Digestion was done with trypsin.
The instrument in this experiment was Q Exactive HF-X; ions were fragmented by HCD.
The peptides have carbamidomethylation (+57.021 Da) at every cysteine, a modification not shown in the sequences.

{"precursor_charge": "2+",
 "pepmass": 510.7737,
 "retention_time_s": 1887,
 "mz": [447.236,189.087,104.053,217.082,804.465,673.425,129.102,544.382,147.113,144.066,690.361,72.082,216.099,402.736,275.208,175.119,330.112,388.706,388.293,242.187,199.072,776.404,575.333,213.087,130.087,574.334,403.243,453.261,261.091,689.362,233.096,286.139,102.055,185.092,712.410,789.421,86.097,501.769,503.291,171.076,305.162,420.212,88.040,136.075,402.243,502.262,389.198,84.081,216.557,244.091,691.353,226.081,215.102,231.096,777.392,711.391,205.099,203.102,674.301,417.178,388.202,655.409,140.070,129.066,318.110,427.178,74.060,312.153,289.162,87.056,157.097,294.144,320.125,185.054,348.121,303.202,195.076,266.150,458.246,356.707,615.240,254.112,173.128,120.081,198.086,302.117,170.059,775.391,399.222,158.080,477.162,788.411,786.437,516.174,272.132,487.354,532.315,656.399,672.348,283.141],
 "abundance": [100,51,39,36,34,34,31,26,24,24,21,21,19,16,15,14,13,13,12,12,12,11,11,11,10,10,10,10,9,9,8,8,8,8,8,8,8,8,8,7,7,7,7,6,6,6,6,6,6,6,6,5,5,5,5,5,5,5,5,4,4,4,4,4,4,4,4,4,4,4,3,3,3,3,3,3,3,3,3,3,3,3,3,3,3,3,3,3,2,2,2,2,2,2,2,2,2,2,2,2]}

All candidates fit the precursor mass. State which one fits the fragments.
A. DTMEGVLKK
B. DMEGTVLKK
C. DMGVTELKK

Pick A, DTMEGVLKK. Matching b and y ions: 11 for A, 5 for B and 4 for C.

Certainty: high
Explained peaks: immonium V = 72.082 | immonium T = 74.060 | immonium K-NH3 = 84.081 | immonium L/I = 86.097 | a1 = 88.040 | immonium E = 102.055 | immonium M = 104.053 | y1-H2O = 129.102 | y1-NH3 = 130.087 | y1 = 147.113 | internal-GV = 157.097 | a2 = 189.087 | b2-H2O = 199.072 | internal-TM-CO = 205.099 | b2 = 217.082 | internal-TM = 233.096 | internal-LK = 242.187 | internal-ME = 261.091 | y2 = 275.208 | internal-EGV = 286.139 | internal-MEG = 318.110 | a3 = 320.125 | b3-H2O = 330.112 | b3 = 348.121 | y3 = 388.293 | internal-EGVL = 399.222 | y7(2+) = 402.736 | internal-MEGV = 417.178 | y8(2+) = 453.261 | b4 = 477.162 | prec-H2O(2+) = 501.769 | prec-NH3(2+) = 502.262 | b5-H2O = 516.174 | y5 = 544.382 | b6-H2O = 615.240 | y6-H2O = 655.409 | y6-NH3 = 656.399 | y6 = 673.425 | y7 = 804.465